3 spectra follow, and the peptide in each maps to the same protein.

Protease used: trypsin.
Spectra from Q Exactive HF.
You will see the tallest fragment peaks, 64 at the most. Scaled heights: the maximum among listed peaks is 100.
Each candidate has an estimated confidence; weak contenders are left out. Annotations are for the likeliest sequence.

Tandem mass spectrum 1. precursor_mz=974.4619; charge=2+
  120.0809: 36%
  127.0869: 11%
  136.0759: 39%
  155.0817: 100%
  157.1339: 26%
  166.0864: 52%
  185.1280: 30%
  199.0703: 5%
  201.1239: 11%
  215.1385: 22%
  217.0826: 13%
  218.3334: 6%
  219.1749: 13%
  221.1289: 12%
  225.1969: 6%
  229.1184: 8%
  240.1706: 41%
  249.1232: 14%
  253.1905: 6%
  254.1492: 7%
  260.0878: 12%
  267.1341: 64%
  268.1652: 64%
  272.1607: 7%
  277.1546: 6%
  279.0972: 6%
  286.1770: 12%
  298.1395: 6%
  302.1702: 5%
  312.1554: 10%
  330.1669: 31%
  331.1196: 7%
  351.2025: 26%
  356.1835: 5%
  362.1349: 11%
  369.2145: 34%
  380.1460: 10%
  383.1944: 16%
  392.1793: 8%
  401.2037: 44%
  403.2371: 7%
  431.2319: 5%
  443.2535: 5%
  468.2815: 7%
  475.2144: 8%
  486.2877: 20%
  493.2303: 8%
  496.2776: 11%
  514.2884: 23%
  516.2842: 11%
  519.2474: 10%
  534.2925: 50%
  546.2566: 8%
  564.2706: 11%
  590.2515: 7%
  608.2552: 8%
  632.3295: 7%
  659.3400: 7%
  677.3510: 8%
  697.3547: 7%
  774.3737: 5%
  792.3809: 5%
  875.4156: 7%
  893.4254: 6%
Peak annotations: 120.0809 immonium F, 127.0869 int. PG-CO, 136.0759 immonium Y, 155.0817 int. PG, 157.1339 a2, 166.0864 y1, 185.1280 b2, 199.0703 int. TD-H2O, 201.1239 int. TV, 215.1385 int. LT, 217.0826 int. TD, 229.1184 int. DL, 249.1232 y2-H2O, 254.1492 int. GIT-H2O, 260.0878 int. SGD, 267.1341 y2, 268.1652 b3-H2O, 272.1607 int. GIT, 277.1546 int. LY, 279.0972 int. YD, 286.1770 b3, 312.1554 int. LTD-H2O, 330.1669 int. LTD, 362.1349 int. YDT-H2O, 369.2145 int. PGIT, 380.1460 int. YDT, 383.1944 b4-H2O, 392.1793 int. DLY, 401.2037 b4, 431.2319 int. YPGI, 443.2535 int. LTDL, 493.2303 int. TDLY, 496.2776 b5-H2O, 514.2884 b5, 516.2842 y5-H2O, 534.2925 y5, 659.3400 b6-H2O, 677.3510 b6, 697.3547 y6, 774.3737 b7-H2O, 792.3809 b7, 875.4156 b8-H2O, 893.4254 b8
Proposed peptide: ALTDLYDTVSGDYPGITF
Confidence in the match: 99%
Lower-ranked matches: n/a

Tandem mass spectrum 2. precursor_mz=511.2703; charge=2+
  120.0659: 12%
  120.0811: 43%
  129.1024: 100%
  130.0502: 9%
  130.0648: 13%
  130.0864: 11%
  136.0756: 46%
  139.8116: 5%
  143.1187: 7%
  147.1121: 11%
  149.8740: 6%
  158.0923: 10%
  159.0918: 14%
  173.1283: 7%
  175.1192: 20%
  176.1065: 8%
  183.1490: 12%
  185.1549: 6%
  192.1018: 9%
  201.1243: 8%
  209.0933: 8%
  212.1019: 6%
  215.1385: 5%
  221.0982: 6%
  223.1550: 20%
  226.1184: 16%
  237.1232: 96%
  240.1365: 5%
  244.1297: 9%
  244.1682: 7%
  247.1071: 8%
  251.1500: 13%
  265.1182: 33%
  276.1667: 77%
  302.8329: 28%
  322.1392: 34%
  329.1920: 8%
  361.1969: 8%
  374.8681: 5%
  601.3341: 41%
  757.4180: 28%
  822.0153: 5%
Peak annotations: 136.0756 immonium Y, 158.0923 y1-NH3, 175.1192 y1, 237.1232 a2, 244.1297 y4-NH3^2+, 247.1071 b2-H2O, 265.1182 b2, 276.1667 y2, 322.1392 b3, 601.3341 y5, 757.4180 y7
Proposed peptide: TYGVPLDTR
Confidence in the match: 99%
Lower-ranked matches: n/a

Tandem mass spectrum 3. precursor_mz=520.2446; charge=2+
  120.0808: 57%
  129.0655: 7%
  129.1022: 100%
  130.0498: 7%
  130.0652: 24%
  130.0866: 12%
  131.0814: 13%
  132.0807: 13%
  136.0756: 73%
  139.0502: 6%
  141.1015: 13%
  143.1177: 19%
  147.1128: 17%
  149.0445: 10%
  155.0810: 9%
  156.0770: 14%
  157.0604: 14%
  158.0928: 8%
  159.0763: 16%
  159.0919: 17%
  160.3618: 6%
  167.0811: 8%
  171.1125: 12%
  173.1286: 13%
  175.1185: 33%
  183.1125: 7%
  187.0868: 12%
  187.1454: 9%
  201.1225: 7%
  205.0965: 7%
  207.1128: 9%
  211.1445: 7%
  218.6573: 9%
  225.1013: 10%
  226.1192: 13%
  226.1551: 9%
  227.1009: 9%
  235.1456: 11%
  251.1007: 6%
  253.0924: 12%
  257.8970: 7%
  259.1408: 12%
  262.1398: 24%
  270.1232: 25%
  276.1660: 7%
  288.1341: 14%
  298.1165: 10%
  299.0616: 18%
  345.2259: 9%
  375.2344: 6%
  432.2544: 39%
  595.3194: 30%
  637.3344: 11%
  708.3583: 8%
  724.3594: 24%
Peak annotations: 136.0756 immonium Y, 158.0928 y1-NH3, 159.0919 immonium W, 175.1185 y1, 259.1408 y2-NH3, 276.1660 y2, 288.1341 a2, 298.1165 b2-H2O, 375.2344 y3, 432.2544 y4, 595.3194 y5, 724.3594 y6
Proposed peptide: EWEYGVTR
Confidence in the match: 99%
Lower-ranked matches: n/a

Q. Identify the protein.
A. Glutaminase GtaA (ALT_2056, A0AAN6BLF8, Aspergillus lentulus).

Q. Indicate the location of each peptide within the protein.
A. EWEYGVTR (174-181), TYGVPLDTR (607-615), ALTDLYDTVSGDYPGITF (655-672).

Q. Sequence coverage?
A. The coverage comes to 35 of 691 residues, or 5%.